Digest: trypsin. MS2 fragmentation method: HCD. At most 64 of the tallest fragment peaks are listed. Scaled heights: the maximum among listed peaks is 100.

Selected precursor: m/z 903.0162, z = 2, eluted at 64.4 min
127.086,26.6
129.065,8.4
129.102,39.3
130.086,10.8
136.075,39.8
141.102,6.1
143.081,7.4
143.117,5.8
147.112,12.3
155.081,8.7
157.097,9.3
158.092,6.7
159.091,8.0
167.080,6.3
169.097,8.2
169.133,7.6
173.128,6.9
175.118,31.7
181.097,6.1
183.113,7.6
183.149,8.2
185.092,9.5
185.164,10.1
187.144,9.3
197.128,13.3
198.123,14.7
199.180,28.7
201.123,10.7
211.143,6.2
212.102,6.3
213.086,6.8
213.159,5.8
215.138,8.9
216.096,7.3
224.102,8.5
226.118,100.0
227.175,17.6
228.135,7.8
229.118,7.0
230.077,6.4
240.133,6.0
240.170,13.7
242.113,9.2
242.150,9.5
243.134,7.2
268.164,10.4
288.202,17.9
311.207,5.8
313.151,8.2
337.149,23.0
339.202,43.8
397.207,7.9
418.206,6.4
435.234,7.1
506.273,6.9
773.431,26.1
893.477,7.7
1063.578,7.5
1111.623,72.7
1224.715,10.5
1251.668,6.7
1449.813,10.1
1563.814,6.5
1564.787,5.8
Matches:
* LLEPQLPQLPGIAPYR, probability 99%
Formula: C85H137N21O22
Calculated mass: 1804.0247 Da
Error: -3.8 ppm
Intensity explained: 37%
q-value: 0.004
Neutral mass: 1804.018 Da
Residues the ladder does not order: P4-Q5, P7-L9, P10-I12, P14-Y15
Ions assigned: y10 at 1111.623; internal-PQL at 339.202; immonium Y at 136.075; y1 at 175.118; a2 at 199.180; y7 at 773.431; b2 at 227.175; y11 at 1224.715; internal-LPG at 268.164; y13 at 1449.813; internal-GIA at 242.150; y3 at 435.234; y4 at 506.273; y1-NH3 at 158.092; y3-NH3 at 418.206